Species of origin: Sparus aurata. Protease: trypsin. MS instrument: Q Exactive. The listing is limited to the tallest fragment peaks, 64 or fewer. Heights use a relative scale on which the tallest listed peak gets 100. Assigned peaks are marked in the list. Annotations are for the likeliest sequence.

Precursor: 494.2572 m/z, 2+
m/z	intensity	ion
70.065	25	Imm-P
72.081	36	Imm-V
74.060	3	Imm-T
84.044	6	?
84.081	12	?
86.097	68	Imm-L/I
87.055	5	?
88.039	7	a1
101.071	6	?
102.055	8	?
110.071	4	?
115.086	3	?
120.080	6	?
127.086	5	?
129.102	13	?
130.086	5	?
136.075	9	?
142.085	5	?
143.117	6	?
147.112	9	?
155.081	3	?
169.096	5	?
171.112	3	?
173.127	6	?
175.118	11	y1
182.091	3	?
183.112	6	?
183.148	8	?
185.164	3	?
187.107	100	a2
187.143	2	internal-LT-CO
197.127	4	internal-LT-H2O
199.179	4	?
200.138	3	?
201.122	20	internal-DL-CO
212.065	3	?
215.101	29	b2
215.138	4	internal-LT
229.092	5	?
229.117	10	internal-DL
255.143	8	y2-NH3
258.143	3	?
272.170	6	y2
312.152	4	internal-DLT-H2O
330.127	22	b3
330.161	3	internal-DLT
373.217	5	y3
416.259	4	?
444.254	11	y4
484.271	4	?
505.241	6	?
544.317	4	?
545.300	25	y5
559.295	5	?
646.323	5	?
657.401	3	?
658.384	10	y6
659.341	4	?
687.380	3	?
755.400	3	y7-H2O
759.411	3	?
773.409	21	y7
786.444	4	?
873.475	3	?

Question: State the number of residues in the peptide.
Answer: Number of residues: 9.

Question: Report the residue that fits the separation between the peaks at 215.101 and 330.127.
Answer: Observed 115.026, residue mass 115.027, matched to aspartate (D).

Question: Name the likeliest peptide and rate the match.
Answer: DVDLTATPR
Confidence in the match: 0.99
Runners-up: none

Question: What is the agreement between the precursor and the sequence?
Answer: Referenced to the computed m/z of 494.2589, the error is -3.5 ppm.